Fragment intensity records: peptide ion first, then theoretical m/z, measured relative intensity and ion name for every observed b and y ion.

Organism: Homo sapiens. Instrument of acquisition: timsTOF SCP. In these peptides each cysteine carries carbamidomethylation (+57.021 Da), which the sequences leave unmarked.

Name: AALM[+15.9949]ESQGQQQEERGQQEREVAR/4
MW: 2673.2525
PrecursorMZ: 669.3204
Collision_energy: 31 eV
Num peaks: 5
256.166 100 b3
403.201 77 b4
508.268 90 y8^2+
532.244 54 b5
932.414 50 b9

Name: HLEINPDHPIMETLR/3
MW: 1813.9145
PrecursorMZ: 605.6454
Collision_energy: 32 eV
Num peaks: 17
251.150 35 b2
380.193 51 b3
389.251 26 y3
478.733 52 b8^2+
493.277 23 b4
498.768 48 y8^2+
518.293 32 y4
556.282 43 y9^2+
607.320 100 b5
661.830 66 y11^2+
762.418 41 y6
764.367 63 b13^2+
782.893 69 y13^2+
819.400 57 b7
859.471 25 y7
956.458 12 b8
996.530 49 y8

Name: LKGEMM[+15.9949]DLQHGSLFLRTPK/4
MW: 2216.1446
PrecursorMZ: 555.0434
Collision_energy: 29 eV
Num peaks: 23
242.186 70 b2
345.213 100 y3
381.237 27 y6^2+
437.779 65 y7^2+
501.314 38 y4
509.806 66 y9^2+
559.291 6 b5
578.335 81 y10^2+
614.398 38 y5
642.365 79 y11^2+
698.907 39 y12^2+
706.326 12 b6
756.420 43 y13^2+
761.467 29 y6
802.384 69 b14^2+
821.353 46 b7
829.938 66 y14^2+
874.551 26 y7
895.458 51 y15^2+
934.437 14 b8
961.583 49 y8
1018.604 33 y9
1062.496 56 b9

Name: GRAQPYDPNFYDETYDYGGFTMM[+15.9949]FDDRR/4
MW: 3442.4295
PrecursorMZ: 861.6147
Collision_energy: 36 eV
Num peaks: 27
285.167 39 b3
331.220 56 y2
413.226 100 b4
500.236 43 b9^2+
510.278 29 b5
561.274 59 y4
573.770 68 b10^2+
655.302 51 b11^2+
673.342 31 b6
674.792 43 y11^2+
712.815 60 b12^2+
756.324 56 y12^2+
777.336 61 b13^2+
788.369 59 b7
813.837 42 y13^2+
827.860 44 b14^2+
895.369 31 y14^2+
945.893 23 y15^2+
999.464 64 b9
1010.414 38 y16^2+
1067.928 11 y17^2+
1146.533 29 b10
1149.459 65 y18^2+
1222.994 61 y19^2+
1280.015 33 y20^2+
1328.541 32 y21^2+
1424.623 10 b12

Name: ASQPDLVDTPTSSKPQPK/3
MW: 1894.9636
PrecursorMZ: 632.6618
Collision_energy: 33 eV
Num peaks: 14
244.166 66 y2
299.190 89 y5^2+
469.277 79 y4
485.272 66 y9^2+
535.796 80 y10^2+
593.309 61 y11^2+
684.404 32 y6
699.385 100 y13^2+
771.436 37 y7
805.425 68 y15^2+
872.484 33 y8
969.536 62 y9
1070.584 39 y10
1185.611 41 y11

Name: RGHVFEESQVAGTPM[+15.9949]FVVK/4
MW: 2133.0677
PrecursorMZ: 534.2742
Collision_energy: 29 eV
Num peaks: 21
345.250 52 y3
351.189 60 b3
363.688 31 b6^2+
368.707 69 y6^2+
419.231 67 y7^2+
428.209 100 b7^2+
450.257 74 b4
471.725 74 b8^2+
492.318 45 y4
535.754 90 b9^2+
585.289 47 b10^2+
597.326 82 b5
640.339 54 y12^2+
649.318 40 b12^2+
726.368 50 b6
736.406 30 y6
855.411 50 b7
894.475 57 y8
942.443 40 b8
965.512 43 y9
1070.501 50 b9

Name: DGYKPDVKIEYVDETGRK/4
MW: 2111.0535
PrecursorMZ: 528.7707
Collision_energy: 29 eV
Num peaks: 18
360.235 53 y3
461.283 47 y4
464.214 51 b4
484.246 63 y8^2+
548.767 60 y9^2+
573.295 44 b10^2+
590.326 42 y5
605.309 37 y10^2+
654.827 56 b11^2+
669.357 89 y11^2+
676.294 100 b6
705.353 56 y6
761.875 67 b13^2+
775.362 44 b7
804.421 27 y7
824.931 51 y14^2+
967.484 32 y8
1096.527 26 y9

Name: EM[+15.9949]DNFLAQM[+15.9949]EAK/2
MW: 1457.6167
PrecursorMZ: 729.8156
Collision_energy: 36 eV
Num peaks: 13
277.085 71 b2
392.112 72 b3
494.228 100 y4
506.155 78 b4
622.286 72 y5
653.224 63 b5
693.324 80 y6
766.308 48 b6
806.408 96 y7
837.345 47 b7
953.476 54 y8
965.403 45 b8
1182.546 65 y10

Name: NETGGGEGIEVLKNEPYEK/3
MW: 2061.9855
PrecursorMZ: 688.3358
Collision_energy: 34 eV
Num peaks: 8
244.093 54 b2
536.271 60 y4
681.369 47 y11^2+
779.357 72 y6
802.912 40 y14^2+
831.423 100 y15^2+
859.933 64 y16^2+
910.457 70 y17^2+